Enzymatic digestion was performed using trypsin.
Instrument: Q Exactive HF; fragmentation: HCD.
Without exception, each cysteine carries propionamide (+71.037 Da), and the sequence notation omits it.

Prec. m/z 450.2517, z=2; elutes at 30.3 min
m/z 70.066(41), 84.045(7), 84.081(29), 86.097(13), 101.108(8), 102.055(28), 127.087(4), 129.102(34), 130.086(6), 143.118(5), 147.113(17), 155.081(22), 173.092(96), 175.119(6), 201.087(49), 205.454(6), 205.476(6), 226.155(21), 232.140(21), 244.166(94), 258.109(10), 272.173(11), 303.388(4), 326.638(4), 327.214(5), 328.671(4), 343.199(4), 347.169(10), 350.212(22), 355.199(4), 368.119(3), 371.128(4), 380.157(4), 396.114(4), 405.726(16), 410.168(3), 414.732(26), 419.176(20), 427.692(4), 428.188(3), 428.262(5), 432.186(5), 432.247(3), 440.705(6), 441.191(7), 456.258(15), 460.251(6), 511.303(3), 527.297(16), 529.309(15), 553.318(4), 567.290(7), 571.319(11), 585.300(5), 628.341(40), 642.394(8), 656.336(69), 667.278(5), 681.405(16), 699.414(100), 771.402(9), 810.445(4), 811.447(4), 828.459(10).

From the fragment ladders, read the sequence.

The uncharged mass of the precursor at m/z 450.2517 (2+) is 898.489 Da.

From a start of water plus a proton (19.018), the y ions read from the C-terminal end:
y1 147.113: +128.095 = K
y2 244.166: +97.053 = P
y4 529.309: +285.143 = a gap (could be E + R, or V + W, in either order)
y5 642.394: +113.085 = L/I
y6 699.414: +57.020 = G
y7 828.459: +129.045 = E
Between the last y ion and the whole peptide (MH+): 71.04 = A

b series from the N-terminal end, starting value H+ (1.007):
b2 201.087: +200.080 = a gap (could be A + E, in either order)
b3 258.109: +57.022 = G
b5 527.297: +269.188 = a gap (could be L/I + R, in either order)
b6 656.336: +129.039 = E
The whole peptide (MH+ - H2O) lies 225.15 above the last b ion, matching a gap (could be K + P, in either order)

Given the precursor mass, the b ion at 527.297 and the y ion at 529.309 break bonds that are 156.10 apart: R

With a calculated mass of 898.487 Da, AEGIREPK is the matched peptide. Note that the steps do not separate L from I.

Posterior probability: 99%
Ions assigned: immonium P (70.066) | immonium E-H2O (84.045) | immonium K-NH3 (84.081) | immonium L/I (86.097) | immonium K (101.108) | immonium E (102.055) | y1-H2O+ (129.102) | y1-NH3+ (130.086) | y1+ (147.113) | a2+ (173.092) | b2+ (201.087) | y2-H2O+ (226.155) | y2+ (244.166) | b3+ (258.109) | GIR internal (327.214) | b6++ (328.671) | y6++ (350.212) | y3-H2O+ (355.199) | y7-H2O++ (405.726) | y7++ (414.732) | EGIR internal (456.258) | y4-H2O+ (511.303) | b5+ (527.297) | y4+ (529.309) | a6+ (628.341) | y5+ (642.394) | b6+ (656.336) | y6-H2O+ (681.405) | y6+ (699.414) | y7-H2O+ (810.445) | y7+ (828.459)